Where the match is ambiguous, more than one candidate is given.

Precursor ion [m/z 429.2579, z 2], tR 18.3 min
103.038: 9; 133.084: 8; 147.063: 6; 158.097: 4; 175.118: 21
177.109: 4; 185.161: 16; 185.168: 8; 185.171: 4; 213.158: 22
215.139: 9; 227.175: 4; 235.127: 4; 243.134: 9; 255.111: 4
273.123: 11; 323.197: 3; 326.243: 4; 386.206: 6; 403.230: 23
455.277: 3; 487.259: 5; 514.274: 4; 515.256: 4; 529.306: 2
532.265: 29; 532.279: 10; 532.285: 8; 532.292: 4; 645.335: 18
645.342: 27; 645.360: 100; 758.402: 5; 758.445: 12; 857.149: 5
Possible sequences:
#1 VLLEIDR [near certain, 99%]
Modifications: none
Monoisotopic mass: 856.5018 Da
Share of listed intensity explained: 61%
Neutral mass: 856.501 Da
Order taken from the database: I5-D6
Labelled peaks: {"y1": 175.118, "y3": 403.230, "y4": 532.279, "y5": 645.360, "y6": 758.445, "b2": 213.158, "b3": 326.243, "b4": 455.277, "y1-17": 158.097, "y2-17": 273.123, "y3-17": 386.206, "y4-18": 514.274, "y4-17": 515.256, "a2": 185.168, "int LE-28": 215.139, "int LL": 227.175, "int LE": 243.134}

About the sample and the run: Conditions of this sample: organism: Mycobacterium bovis BCG; medium: Sauton medium; extract: SDS-PAGE gel band, in-gel trypsin digest. Cleaved with trypsin. Spectra were acquired on TripleTOF 5600.